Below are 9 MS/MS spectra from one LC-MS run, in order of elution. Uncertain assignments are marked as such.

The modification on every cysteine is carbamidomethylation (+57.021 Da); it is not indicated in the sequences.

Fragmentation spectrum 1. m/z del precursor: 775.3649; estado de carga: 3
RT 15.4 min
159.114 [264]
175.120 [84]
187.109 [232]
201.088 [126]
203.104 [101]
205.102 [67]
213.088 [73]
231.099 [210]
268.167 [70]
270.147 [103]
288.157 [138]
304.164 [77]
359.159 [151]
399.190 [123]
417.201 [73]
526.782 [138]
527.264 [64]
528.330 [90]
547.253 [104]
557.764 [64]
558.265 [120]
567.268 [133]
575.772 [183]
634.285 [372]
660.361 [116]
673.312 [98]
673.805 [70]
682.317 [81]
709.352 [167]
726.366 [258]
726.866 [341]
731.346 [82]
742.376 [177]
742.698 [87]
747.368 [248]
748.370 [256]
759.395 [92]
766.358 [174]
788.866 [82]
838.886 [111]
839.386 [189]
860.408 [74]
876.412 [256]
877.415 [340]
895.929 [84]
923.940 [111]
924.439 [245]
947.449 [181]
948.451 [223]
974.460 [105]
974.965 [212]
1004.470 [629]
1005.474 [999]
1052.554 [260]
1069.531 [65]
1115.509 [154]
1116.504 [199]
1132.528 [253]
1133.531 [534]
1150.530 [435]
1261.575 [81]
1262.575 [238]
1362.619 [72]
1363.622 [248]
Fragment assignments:
- y1, 175.120
- b2, 201.088
- internal PAV, 268.167
- internal EASA, 359.159
- y10-H3PO4 2+, 526.782
- y4, 528.330
- y10 2+, 575.772
- y13-H3PO4 2+, 660.361
- y13 2+, 709.352
- prec-H3PO4 3+, 742.698
- y6, 766.358
- y17 2+, 860.408
- y8, 924.439
- y10-H3PO4, 1052.554
- y10-H2O, 1132.528
- y10, 1150.530
ID: AETSESSGSAPAVPEASAS[Phospho]PKQR 0.85; alternatively AETSESSGSAPAVPEAS[Phospho]ASPKQR 0.05
The peaks do not settle the modification site.
Intensity explained: 23%
Cleavages seen: 8 of 22
Taxon: Mus musculus
Apparently also in the isolation window: SVTEQGAELSNEER [z=2] - b2 187.109, b3 288.157, y2 304.164, b4 417.201, y4 547.253, y5 634.285, y6 747.368, y7 876.412, y8 947.449, y9 1004.470, y11 1261.575, y12 1362.619

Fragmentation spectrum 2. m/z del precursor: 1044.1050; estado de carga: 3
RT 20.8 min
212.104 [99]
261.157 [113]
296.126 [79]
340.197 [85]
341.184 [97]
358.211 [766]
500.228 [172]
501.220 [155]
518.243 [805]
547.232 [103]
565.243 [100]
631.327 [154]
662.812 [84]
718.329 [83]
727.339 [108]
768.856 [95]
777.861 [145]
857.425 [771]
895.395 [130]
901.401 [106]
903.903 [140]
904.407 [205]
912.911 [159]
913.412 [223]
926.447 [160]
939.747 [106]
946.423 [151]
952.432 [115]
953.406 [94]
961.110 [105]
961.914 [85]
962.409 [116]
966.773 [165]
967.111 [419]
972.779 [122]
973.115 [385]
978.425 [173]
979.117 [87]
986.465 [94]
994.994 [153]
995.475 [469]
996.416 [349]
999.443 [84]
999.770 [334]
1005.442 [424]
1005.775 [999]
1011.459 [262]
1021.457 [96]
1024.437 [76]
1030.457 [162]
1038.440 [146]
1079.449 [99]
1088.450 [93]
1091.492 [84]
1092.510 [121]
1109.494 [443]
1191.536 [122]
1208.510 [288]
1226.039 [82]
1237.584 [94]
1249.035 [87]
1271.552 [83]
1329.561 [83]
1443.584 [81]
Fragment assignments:
- internal NP, 212.104
- y2, 261.157
- b3-H2O, 296.126
- y3-NH3, 341.184
- y3, 358.211
- y4-H2O, 500.228
- y4-NH3, 501.220
- y4, 518.243
- b6-H2O, 547.232
- b6, 565.243
- y5, 631.327
- b13 2+, 662.812
- b14-H2O 2+, 718.329
- b14 2+, 727.339
- b15-H2O 2+, 768.856
- b15 2+, 777.861
- y7, 857.425
- b18-H3PO4 2+, 912.911
- b18-H3PO4 2+ isotope, 913.412
- y8-H3PO4, 926.447
- y17-H3PO4 2+, 962.409
- b10, 996.416
- b21-H3PO4 2+, 1088.450
- b11-H2O, 1091.492
- b11, 1109.494
- y10, 1208.510
- b12, 1237.584
ID: TPDGGHSSQEIKSETSS[Phospho]NPSS[Phospho]PEICPNK 0.40; alternatively TPDGGHSSQEIKSETS[Phospho]SNPSS[Phospho]PEICPNK 0.35; alternatively TPDGGHSSQEIKSET[Phospho]SSNPSS[Phospho]PEICPNK 0.10; alternatively TPDGGHSSQEIKS[Phospho]ETSSNPSS[Phospho]PEICPNK 0.10
The peaks do not settle the modification site.
Taxon: Mus musculus

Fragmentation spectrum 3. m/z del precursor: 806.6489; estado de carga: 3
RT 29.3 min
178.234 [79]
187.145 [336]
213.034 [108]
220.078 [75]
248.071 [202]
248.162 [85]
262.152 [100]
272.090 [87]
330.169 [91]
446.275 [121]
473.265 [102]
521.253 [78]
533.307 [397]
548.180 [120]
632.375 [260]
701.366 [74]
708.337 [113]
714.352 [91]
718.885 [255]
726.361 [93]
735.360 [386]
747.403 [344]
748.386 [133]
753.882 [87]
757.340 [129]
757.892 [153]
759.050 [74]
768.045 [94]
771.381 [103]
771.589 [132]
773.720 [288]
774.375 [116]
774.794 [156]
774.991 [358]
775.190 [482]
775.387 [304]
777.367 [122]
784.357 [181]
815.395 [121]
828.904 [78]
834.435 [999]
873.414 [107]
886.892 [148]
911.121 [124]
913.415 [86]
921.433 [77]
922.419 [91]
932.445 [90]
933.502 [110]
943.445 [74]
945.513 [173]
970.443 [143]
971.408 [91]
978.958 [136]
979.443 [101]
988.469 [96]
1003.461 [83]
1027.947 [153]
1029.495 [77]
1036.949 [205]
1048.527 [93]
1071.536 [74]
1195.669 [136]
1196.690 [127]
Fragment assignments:
- a2, 220.078
- b2, 248.071
- y2, 262.152
- y4, 446.275
- y5, 533.307
- b5, 548.180
- y6, 632.375
- y7, 747.403
- y8, 834.435
- y17-H3PO4 2+, 886.892
- y18-H3PO4 2+, 922.419
- y9, 933.502
- y18 2+, 971.408
- y20-H3PO4 2+, 1036.949
- y10, 1048.527
ID: SCDNASAKS[Phospho]S[Phospho]DSDVSDVSAISR 0.20; alternatively SCDNASAKSS[Phospho]DS[Phospho]DVSDVSAISR 0.20; alternatively SCDNASAKS[Phospho]SDS[Phospho]DVSDVSAISR 0.20; alternatively SCDNAS[Phospho]AKSS[Phospho]DSDVSDVSAISR 0.15; alternatively none of these 0.25
The peaks do not settle the modification site.

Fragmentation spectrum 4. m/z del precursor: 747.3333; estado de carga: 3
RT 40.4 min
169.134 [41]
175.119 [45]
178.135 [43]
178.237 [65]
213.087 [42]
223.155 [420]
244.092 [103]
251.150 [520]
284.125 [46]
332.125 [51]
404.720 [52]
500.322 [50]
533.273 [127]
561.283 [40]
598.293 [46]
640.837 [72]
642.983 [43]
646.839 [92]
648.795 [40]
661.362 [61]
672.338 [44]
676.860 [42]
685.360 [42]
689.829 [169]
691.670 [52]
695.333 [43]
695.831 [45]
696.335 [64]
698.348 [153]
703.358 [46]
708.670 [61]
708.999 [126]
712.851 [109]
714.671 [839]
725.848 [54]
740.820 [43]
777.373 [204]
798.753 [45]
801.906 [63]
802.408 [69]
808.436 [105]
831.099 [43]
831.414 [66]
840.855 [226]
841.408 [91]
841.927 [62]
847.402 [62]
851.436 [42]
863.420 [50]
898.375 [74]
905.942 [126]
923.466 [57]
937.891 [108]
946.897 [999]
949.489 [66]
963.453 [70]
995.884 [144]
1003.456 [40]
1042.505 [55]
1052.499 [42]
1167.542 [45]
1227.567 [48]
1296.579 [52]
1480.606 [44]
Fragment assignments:
- y1, 175.119
- b3-H3PO4, 332.125
- y12 2+, 712.851
- prec-H3PO4 3+, 714.671
- y13 2+, 777.373
- y15 2+, 905.942
- y16 2+, 963.453
ID: S[Phospho]FDEKEFASGQTFEERPR 0.90
Intensity explained: 21%
Cleavages seen: 5 of 17
Taxon: Mus musculus

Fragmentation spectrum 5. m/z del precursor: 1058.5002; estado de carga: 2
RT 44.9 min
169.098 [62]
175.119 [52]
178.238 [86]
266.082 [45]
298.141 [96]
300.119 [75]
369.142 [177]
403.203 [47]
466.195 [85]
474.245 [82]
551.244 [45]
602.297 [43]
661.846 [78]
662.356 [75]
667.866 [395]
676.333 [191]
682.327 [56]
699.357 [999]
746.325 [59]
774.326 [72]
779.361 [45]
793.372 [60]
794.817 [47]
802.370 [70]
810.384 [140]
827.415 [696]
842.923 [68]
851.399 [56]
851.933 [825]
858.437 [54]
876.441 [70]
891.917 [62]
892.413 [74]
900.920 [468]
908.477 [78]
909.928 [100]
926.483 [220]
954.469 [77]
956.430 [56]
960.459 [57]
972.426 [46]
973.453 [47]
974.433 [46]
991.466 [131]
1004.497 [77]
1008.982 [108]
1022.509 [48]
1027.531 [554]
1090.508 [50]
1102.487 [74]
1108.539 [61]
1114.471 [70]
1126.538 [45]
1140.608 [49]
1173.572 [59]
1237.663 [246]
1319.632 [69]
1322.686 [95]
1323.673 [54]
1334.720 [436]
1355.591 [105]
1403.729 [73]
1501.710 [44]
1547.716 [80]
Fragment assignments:
- y1, 175.119
- b3-H2O, 298.141
- internal PSD, 300.119
- y3, 403.203
- y4, 474.245
- y5, 602.297
- y12 2+, 667.866
- y6-NH3, 682.327
- y6, 699.357
- y7-NH3, 810.384
- y7, 827.415
- y16-H3PO4 2+, 851.933
- y16-H2O 2+, 891.917
- y16-NH3 2+, 892.413
- y16 2+, 900.920
- y17-H3PO4 2+, 908.477
- y8, 926.483
- b10-H3PO4, 991.466
- y9, 1027.531
- y10, 1140.608
- y11, 1237.663
- b13-H3PO4, 1319.632
- y12, 1334.720
- y13-H3PO4, 1403.729
- y13, 1501.710
ID: DSLPSDS[Phospho]PPITVQPQANNR 0.90; alternatively DSLPS[Phospho]DSPPITVQPQANNR 0.05
The peaks do not settle the modification site.
Intensity explained: 68%
Cleavages seen: 13 of 18
Taxon: Mus musculus

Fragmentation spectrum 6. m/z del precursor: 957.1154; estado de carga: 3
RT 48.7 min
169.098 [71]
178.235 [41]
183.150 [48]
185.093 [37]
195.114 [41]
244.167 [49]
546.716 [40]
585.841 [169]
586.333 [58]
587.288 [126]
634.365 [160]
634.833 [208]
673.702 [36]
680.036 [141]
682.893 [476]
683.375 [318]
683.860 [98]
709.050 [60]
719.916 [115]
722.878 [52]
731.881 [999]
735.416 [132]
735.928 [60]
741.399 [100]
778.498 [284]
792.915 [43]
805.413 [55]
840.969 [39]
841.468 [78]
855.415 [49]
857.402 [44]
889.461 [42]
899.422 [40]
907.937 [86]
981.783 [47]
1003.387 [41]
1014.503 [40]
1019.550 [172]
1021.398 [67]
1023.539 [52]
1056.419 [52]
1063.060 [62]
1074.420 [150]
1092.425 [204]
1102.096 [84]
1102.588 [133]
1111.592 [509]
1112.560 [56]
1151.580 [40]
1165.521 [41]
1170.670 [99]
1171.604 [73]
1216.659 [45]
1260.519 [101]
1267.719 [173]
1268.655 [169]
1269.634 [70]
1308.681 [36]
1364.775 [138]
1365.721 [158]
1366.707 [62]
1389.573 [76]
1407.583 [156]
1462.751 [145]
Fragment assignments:
- internal AP, 169.098
- internal PP, 195.114
- y2, 244.167
- y11-H3PO4 2+, 585.841
- y12-H3PO4 2+, 634.365
- y11 2+, 634.833
- y13-H3PO4 2+, 682.893
- y13-H2O 2+, 722.878
- y13 2+, 731.881
- y7, 778.498
- y14 2+, 805.413
- y16 2+, 889.461
- b14-H2O, 1003.387
- b14, 1021.398
- b15-H2O, 1074.420
- b15, 1092.425
- y11-H3PO4, 1170.670
- y10, 1171.604
- b17, 1260.519
- y12-H3PO4, 1267.719
- y11, 1268.655
- y13-H3PO4, 1364.775
- y12, 1365.721
- b18-H2O, 1389.573
- b18, 1407.583
- y13, 1462.751
ID: SGDSSGSGSGGGGAAPAFPPPPES[Phospho]PPALRPK 0.90
Intensity explained: 57%
Cleavages seen: 9 of 30
Taxon: Mus musculus

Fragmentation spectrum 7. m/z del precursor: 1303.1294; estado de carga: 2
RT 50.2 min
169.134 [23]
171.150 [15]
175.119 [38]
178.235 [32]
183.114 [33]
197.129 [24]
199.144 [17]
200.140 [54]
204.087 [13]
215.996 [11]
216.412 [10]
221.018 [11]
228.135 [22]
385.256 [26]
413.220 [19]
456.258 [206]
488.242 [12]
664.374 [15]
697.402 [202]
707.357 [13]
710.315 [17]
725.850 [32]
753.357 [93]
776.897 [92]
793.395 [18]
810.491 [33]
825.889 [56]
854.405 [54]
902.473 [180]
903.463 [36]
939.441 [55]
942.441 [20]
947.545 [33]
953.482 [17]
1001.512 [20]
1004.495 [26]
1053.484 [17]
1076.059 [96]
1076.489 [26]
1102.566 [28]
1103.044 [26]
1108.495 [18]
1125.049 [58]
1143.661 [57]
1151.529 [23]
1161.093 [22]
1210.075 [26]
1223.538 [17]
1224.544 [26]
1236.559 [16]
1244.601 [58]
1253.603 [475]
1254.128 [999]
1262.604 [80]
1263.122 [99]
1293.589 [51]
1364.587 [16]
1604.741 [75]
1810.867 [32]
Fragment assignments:
- y1, 175.119
- y3, 385.256
- y6, 697.402
- y7, 810.491
- y8, 947.545
- y18-H3PO4 2+, 1001.512
- y10, 1143.661
- y21-H3PO4 2+, 1161.093
- y21 2+, 1210.075
- prec-H3PO4 2+, 1254.128
- b13-H3PO4, 1364.587
- b17-H3PO4, 1810.867
ID: SVYGVTDETQSQS[Phospho]PVHIPSQPIR 0.60; alternatively SVYGVT[Phospho]DETQSQSPVHIPSQPIR 0.10; alternatively SVYGVTDETQS[Phospho]QSPVHIPSQPIR 0.10; alternatively none of these 0.20
The peaks do not settle the modification site.
Taxon: Mus musculus

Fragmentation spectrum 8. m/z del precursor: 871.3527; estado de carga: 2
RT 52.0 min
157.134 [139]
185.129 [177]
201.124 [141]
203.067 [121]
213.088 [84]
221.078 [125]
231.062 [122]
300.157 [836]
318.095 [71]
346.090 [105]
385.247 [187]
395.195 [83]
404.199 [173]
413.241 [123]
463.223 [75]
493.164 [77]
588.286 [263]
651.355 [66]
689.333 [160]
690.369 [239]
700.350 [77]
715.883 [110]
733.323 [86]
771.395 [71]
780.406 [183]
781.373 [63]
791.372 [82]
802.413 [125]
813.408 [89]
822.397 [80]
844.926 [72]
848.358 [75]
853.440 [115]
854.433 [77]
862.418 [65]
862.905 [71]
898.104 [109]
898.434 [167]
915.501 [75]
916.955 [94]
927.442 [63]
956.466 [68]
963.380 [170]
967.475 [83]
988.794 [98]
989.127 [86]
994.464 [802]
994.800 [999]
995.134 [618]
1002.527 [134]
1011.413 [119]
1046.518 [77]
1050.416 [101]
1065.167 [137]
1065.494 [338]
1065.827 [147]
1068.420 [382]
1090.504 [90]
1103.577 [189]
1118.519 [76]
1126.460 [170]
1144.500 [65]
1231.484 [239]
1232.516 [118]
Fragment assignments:
- a2, 157.134
- b2, 185.129
- y2-H2O, 203.067
- y2, 221.078
- b3, 300.157
- y3-H2O, 318.095
- internal DDD, 346.090
- a4, 385.247
- b4, 413.241
- internal ADLY, 463.223
- b10-H3PO4, 1046.518
- y10-H3PO4, 1068.420
- b10, 1144.500
- y11-H3PO4, 1231.484
ID: LADLYGS[Phospho]KDTFDDDS 0.75; alternatively LADLYGSKDT[Phospho]FDDDS 0.15
The peaks do not settle the modification site.
Taxon: Mus musculus

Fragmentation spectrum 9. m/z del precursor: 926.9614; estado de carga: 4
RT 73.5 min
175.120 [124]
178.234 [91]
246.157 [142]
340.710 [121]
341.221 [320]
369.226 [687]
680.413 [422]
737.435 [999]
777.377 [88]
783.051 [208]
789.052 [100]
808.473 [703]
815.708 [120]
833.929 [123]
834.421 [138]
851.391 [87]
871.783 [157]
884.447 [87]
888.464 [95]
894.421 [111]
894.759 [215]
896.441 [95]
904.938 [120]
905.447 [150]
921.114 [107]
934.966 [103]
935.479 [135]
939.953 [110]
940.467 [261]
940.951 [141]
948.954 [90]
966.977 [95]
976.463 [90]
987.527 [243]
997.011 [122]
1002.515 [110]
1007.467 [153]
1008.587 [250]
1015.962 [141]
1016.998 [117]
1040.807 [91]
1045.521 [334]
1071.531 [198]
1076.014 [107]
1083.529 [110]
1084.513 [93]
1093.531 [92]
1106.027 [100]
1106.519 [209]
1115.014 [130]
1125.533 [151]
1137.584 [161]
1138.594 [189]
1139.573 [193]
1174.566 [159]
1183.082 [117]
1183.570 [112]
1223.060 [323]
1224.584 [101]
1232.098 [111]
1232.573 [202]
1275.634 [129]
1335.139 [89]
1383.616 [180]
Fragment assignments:
- y1, 175.120
- y6 2+, 340.710
- y3, 369.226
- y6, 680.413
- y7, 737.435
- y8, 808.473
- b19-H3PO4 2+, 966.977
- b10, 1002.515
- y10, 1008.587
- b19 2+, 1015.962
- b11-H3PO4, 1071.531
- b21 2+, 1115.014
- b23-H3PO4 2+, 1183.082
- b23-H2O 2+, 1223.060
- b26-H2O 2+, 1383.616
ID: SAEKELSSAVS[Phospho]PPNLHSDTPTFSYASLAGPTIPPR 0.80; alternatively none of these 0.20

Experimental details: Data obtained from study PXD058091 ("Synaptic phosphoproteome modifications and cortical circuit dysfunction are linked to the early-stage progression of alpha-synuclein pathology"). The sample originates from Mus musculus. Sample conditions: strain: C57; material: sensorimotor cortex homogenate; treatment: alpha-synuclein preformed fibrils; time: 3 months post-injection; extract: phosphopeptide enrichment (PolyMAC). Proteins were digested with trypsin. Instrument: Orbitrap Fusion Lumos; fragmentation: HCD.